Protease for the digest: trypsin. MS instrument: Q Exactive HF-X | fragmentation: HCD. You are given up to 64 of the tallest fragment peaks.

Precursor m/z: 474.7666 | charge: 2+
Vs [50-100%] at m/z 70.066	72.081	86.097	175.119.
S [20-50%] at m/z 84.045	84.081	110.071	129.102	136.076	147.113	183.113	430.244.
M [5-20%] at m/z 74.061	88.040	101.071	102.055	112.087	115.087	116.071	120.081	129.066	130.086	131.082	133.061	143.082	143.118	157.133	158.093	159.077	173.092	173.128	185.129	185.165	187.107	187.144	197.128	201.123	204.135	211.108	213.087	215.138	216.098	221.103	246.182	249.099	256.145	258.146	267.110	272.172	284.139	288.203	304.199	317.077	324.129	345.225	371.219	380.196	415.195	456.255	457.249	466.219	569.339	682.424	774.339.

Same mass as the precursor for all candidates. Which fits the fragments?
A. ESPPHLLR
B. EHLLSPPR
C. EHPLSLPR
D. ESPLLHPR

The answer is B.

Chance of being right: 98%
What each peak is:
ion	m/z
y1	175.119
y2	272.172
y4	456.255
y5	569.339
y6	682.424
b2	267.110
b3	380.196
y1-17	158.093
b2-18	249.099
a1	102.055
Imm-P	70.066
Imm-E-18	84.045
Imm-L/I	86.097
Imm-H	110.071
Imm-R-17	112.087